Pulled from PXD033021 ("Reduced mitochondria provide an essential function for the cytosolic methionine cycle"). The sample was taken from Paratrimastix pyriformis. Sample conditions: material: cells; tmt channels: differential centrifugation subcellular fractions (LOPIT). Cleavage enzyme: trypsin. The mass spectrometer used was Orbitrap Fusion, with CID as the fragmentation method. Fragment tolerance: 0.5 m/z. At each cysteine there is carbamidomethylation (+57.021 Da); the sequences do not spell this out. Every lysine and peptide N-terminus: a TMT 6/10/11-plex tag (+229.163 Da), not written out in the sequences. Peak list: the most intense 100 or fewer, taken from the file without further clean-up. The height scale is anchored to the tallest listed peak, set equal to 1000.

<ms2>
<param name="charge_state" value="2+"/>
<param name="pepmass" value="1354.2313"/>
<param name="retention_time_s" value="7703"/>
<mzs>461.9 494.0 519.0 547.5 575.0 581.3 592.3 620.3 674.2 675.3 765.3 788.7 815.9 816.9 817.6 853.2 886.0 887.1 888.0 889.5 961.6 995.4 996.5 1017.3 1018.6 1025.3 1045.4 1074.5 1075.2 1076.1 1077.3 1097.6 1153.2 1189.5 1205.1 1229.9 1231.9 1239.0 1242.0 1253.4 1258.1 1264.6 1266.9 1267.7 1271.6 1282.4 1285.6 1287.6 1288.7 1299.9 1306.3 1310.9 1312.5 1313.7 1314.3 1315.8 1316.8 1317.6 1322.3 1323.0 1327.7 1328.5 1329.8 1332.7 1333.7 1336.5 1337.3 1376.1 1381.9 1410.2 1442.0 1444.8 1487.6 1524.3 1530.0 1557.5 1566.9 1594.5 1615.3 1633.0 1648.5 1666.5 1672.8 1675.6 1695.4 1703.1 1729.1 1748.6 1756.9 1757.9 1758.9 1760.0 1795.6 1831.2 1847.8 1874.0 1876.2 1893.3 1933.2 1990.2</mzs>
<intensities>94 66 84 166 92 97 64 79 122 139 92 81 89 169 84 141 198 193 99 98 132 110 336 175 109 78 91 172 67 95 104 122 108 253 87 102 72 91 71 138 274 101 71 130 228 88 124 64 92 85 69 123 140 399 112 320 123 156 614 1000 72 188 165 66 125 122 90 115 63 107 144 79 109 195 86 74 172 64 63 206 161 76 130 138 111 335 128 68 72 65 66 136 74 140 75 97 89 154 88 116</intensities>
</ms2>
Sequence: MTIVTNAGGPGVLTTDALAM[Oxidation]GGGK selected as M+1 [0.35]; MTIVTN[Deamidated]AGGPGVLTTDALAM[Oxidation]GGGK [0.15]; none of these [0.50]
A deamidated peptide is hard to tell from a heavier isotope of the unmodified one.
Neutral mass: 2706.448 Da (M+1 peak)
Explained peaks for the first candidate: 547.5 is y4 or a3; 765.3 is y6; 816.9 is y15++; 889.5 is b6; 1017.3 is y20++ or b8; 1074.5 is b9; 1266.9 is y11; 1327.7 is b12; 1633.0 is y15; 1672.8 is y16-NH3